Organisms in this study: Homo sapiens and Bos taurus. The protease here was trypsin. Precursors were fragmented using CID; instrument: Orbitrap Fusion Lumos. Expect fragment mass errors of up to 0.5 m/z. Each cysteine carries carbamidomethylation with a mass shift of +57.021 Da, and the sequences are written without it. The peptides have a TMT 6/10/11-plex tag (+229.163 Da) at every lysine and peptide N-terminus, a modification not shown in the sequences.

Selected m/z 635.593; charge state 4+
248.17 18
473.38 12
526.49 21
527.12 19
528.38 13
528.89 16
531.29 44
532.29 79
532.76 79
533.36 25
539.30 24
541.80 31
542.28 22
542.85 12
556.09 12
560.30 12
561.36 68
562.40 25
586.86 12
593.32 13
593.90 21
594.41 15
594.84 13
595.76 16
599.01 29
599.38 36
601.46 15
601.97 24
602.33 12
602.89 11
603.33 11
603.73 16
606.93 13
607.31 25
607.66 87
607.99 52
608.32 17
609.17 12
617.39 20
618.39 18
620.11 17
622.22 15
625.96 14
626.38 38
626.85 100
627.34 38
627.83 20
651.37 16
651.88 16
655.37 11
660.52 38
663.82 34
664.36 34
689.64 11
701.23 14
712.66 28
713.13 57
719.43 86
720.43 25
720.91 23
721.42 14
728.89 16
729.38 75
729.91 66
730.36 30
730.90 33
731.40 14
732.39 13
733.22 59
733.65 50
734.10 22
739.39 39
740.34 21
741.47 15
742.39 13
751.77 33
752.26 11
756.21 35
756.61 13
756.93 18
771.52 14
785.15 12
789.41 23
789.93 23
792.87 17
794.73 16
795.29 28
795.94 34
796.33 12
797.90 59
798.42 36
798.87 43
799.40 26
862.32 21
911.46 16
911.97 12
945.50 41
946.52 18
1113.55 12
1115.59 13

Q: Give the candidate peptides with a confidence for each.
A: AFLASPEHMNRPINGNGKQ
How sure: 99%

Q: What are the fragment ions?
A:
b8^2 541.80
y3 or b3 561.36
y9^2 606.93
b9^2 or y14^3 607.66
y16^3 or b16^3 660.52
y10^2 663.82
b5 719.43
b5 M+1 720.43
y11^2 729.38
y12^2 797.90
b7 945.50
b7 M+1 946.52

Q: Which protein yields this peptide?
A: Glutathione S-transferase P (GSTP1, P28801, Bos taurus), residues 192 to 210.

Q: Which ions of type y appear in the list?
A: y9, y10, y11 and y12.